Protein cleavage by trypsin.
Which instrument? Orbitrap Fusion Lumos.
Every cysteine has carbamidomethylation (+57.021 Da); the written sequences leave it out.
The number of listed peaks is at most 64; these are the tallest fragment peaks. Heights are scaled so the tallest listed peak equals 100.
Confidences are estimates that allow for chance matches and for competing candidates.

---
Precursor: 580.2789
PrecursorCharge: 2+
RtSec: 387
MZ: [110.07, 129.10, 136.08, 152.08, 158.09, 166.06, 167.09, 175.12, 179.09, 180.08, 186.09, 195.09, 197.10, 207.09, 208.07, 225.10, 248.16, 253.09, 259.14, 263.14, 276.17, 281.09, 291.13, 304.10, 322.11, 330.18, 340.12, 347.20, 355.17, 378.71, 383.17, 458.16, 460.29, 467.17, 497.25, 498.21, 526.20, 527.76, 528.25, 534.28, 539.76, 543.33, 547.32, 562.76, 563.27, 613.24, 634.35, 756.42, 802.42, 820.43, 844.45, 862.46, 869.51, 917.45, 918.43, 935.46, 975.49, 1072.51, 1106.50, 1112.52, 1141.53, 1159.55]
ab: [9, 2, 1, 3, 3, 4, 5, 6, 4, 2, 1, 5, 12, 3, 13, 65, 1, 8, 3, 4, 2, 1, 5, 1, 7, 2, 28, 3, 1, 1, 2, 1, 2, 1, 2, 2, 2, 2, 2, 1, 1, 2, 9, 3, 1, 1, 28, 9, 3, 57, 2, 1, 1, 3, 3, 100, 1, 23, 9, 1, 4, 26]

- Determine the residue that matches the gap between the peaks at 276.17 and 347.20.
  The separation is 71.03, consistent with alanine (A) at residue mass 71.04.

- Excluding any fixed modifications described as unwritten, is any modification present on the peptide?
  No, nothing to report.

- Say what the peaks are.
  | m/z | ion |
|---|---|
| 175.12 | y1 +R |
| 276.17 | y2 +T |
| 347.20 | y3 +A |
| 460.29 | y4 +L |
| 547.32 | y5 +S |
| 634.35 | y6 +S |
| 820.43 | y7 +W |
| 935.46 | y8 +D |
| 1072.51 | y9 +H |
| 225.10 | b2 +SH |
| 340.12 | b3 +D |
| 526.20 | b4 +W |
| 613.24 | b5 +S |
| 158.09 | y1-NH3 |
| 259.14 | y2-NH3 |
| 330.18 | y3-NH3 |
| 802.42 | y7-H2O |
| 917.45 | y8-H2O |
| 918.43 | y8-NH3 |
| 527.76 | y9-H2O^2 |
| 207.09 | b2-H2O |
| 322.11 | b3-H2O |
| 197.10 | a2 |
| 498.21 | a4 |
| 1159.55 | precursor |
| 253.09 | internal HD |
| 110.07 | immonium H |

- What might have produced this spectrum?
  SHDWSSLATR (secure, 99%)

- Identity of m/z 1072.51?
  The signal at m/z 1072.51 corresponds to y9, namely the last 9 residues (HDWSSLATR), charge 1+.

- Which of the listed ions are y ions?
  y1, y2, y3, y4, y5, y6, y7, y8 and y9.

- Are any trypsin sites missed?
  Zero missed sites.

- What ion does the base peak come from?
  You are looking at y8 at m/z 935.46, which corresponds to the last 8 residues (DWSSLATR), charge 1+.